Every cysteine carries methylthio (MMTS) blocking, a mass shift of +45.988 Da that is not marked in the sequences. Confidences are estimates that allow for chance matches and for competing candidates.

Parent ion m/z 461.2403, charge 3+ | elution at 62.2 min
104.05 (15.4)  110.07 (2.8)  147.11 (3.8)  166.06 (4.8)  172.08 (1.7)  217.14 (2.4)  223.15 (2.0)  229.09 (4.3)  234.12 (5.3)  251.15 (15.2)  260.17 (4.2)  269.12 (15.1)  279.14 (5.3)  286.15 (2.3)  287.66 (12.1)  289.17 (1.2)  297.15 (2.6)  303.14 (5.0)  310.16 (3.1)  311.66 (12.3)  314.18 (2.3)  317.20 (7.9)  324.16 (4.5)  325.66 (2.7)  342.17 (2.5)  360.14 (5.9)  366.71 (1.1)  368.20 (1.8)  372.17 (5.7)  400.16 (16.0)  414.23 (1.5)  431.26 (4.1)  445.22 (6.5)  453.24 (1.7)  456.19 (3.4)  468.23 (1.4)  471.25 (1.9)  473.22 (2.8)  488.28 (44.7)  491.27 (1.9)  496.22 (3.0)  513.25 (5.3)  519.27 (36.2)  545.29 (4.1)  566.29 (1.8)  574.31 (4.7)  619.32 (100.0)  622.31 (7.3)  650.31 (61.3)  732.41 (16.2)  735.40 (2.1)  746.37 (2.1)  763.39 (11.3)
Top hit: IHPGNMLMGNGLK - 0.99
Molecular formula: C59H100N18O16S2
Calculated monoisotopic mass: 1380.7006 Da
Bonds covered: 7 of 12
Measured neutral mass: 1380.699 Da
Annotation:
imm. M	104.05
imm. H	110.07
y1	147.11
a2	223.15
internal GNG	229.09
b2	251.15
internal PGN	269.12
y6(2+)	310.16
b6(2+)	325.66
internal GNGL	342.17
internal MGNG	360.14
y7(2+)	366.71
internal PGNM	400.16
y4-NH3	414.23
y4	431.26
y5-NH3	471.25
y5	488.28
a5	491.27
internal PGNML	513.25
b5	519.27
y11(2+)	566.29
y6	619.32
a6	622.31
b6	650.31
y7	732.41
a7	735.40
b7-NH3	746.37
b7	763.39

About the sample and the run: The origin of the sample is Paramecium triaurelia. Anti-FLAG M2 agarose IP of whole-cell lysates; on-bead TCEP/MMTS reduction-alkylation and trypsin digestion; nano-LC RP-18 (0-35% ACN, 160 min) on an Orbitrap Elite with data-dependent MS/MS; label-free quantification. Sample details: strain: 51; material: whole cells; time: about 1.5 h before onset of autogamy; extract: anti-FLAG immunoprecipitation. Digestion was done with trypsin. Analysis was carried out on LTQ Orbitrap Elite.